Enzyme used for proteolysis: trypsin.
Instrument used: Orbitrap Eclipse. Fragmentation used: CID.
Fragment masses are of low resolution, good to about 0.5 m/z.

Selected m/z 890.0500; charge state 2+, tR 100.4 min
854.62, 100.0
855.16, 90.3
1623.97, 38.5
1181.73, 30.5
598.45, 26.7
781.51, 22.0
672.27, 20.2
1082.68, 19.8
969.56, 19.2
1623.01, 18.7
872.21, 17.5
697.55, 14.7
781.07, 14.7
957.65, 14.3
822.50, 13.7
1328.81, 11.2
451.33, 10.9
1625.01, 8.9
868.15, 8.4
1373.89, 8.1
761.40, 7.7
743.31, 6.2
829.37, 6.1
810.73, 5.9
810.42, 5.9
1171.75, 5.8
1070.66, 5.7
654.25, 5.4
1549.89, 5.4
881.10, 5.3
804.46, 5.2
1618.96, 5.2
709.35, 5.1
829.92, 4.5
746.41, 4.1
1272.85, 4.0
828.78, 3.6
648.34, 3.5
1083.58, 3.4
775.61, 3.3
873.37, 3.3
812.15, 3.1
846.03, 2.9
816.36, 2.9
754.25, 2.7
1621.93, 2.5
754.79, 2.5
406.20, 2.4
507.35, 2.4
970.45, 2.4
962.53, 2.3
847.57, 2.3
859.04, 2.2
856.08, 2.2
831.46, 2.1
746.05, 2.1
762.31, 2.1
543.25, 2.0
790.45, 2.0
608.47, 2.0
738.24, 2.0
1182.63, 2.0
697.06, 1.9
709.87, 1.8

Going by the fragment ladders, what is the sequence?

Precursor m/z 890.0500, charge 2+, neutral mass 1778.085 Da.

y ladder from the C-terminus, baseline water + proton = 19.018:
y1 451.33: +432.31 = K(+304.21)
y2 598.45: +147.12 = F
y3 697.55: +99.10 = V
y5 957.65: +260.10 = a gap that fits E + M, or F + L/I, or L/I + M(+15.99), or P + Y (order open)
y6 1070.66: +113.01 = L/I
y7 1171.75: +101.09 = T
y8 1272.85: +101.10 = T
y9 1373.89: +101.04 = T
From the last y ion to the intact peptide (MH+): 405.20 = T with the terminal +304.21

Stepping through the b ions from the N-terminus, beginning from a proton (1.007):
b1 406.20: +405.19 = T with the terminal +304.21
b2 507.35: +101.15 = T
b3 608.47: +101.12 = T
b4 709.35: +100.88 = T
b5 822.50: +113.15 = L/I
b6 969.56: +147.06 = F
b7 1082.68: +113.12 = L/I
b8 1181.73: +99.05 = V
b9 1328.81: +147.08 = F
Subtract the last b ion from the whole peptide (MH+, less water): 432.27 = K(+304.21)

We match the spectrum to [+304.2071]-TTTTLFLVFK[+304.2071], calculated mass 1778.084 Da. Telling L from I takes more than these masses.

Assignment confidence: very strong
Annotated peaks: 406.20 is b1, 451.33 is y1, 507.35 is b2, 598.45 is y2, 608.47 is b3, 697.55 is y3, 709.35 is b4, 804.46 is b5-H2O, 822.50 is b5, 881.10 is precursor-H2O 2+, 957.65 is y5, 969.56 is b6, 970.45 is b6 isotope, 1070.66 is y6, 1082.68 is b7, 1083.58 is b7 isotope, 1171.75 is y7, 1181.73 is b8, 1182.63 is b8 isotope, 1272.85 is y8, 1328.81 is b9, 1373.89 is y9